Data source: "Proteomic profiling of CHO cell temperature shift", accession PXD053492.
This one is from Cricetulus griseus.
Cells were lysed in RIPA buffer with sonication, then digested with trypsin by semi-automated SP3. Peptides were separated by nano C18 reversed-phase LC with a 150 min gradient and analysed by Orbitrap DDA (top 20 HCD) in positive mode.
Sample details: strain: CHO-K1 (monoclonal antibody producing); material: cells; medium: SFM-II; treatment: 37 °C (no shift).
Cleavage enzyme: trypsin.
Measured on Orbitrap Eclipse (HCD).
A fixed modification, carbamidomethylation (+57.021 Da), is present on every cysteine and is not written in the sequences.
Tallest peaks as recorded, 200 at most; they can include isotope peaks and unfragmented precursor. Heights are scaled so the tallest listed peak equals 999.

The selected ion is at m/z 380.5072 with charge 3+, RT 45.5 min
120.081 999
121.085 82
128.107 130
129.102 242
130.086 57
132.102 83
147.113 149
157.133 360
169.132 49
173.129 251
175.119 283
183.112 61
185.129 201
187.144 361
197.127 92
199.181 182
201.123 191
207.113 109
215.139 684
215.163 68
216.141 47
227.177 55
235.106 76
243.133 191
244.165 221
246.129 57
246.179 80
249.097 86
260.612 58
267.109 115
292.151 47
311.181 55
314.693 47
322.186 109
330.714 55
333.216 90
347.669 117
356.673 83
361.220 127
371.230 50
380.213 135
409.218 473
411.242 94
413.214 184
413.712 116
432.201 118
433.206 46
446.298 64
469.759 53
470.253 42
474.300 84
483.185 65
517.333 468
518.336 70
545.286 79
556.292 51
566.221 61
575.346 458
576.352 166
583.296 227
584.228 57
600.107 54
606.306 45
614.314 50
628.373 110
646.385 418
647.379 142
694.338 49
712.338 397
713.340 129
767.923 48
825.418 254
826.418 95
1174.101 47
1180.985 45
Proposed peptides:
1. EHTDTFSFR (high, 99%)
Modified residues: none
Chemical formula: C50H70N14O17
Calculated monoisotopic mass: 1138.5043 Da
Precursor error: -4.0 ppm
Intensity explained: 21%
Residues the ladder does not order: E1-H2, T3-D4
Ion assignments: imm(F) = 120.081, imm(F) iso1 = 121.085, y1+ = 175.119, b2-H2O+ = 249.097, b2+ = 267.109, y2+ = 322.186, y3+ = 409.218, b4+ = 483.185, y4+ = 556.292, b5-H2O+ = 566.221, b5+ = 584.228